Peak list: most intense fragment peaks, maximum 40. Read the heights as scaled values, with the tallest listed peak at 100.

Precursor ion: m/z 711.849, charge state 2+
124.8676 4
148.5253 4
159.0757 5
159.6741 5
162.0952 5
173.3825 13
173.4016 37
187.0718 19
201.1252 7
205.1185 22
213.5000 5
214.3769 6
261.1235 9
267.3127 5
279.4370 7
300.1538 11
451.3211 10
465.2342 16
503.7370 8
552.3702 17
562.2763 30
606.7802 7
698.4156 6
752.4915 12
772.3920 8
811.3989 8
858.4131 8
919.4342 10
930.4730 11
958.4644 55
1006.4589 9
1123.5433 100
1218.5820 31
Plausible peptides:
1) DALPQ[Deamidated]REFPYSV | medium, 80%
Peaks accounted for:
124.8676 4 ?
148.5253 4 ?
159.0757 5 a2
159.6741 5 ?
162.0952 5 ?
173.3825 13 ?
173.4016 37 ?
187.0718 19 b2
201.1252 7 ?
205.1185 22 y2
213.5000 5 ?
214.3769 6 ?
261.1235 9 internal PY
267.3127 5 ?
279.4370 7 ?
300.1538 11 b3
451.3211 10 ?
465.2342 16 y4
503.7370 8 ?
552.3702 17 ?
562.2763 30 y9 2+
606.7802 7 ?
698.4156 6 ?
752.4915 12 ?
772.3920 8 ?
811.3989 8 b7
858.4131 8 ?
919.4342 10 ?
930.4730 11 a8
958.4644 55 b8
1006.4589 9 ?
1123.5433 100 y9
1218.5820 31 b10

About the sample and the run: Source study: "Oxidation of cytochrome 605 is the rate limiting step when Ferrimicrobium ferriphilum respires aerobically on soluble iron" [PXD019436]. This one is from Ferrimicrobium acidiphilum DSM 19497. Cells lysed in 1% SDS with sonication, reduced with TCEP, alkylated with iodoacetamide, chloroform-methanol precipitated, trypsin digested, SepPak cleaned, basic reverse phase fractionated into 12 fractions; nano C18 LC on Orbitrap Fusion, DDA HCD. Experimental condition: run type: fraction series; strain: DSM 19497; material: cells; fraction: basic reverse phase fraction 06. The peptides come from proteins digested with trypsin. Mass spectrometer: Orbitrap Fusion. Fragmentation method: HCD.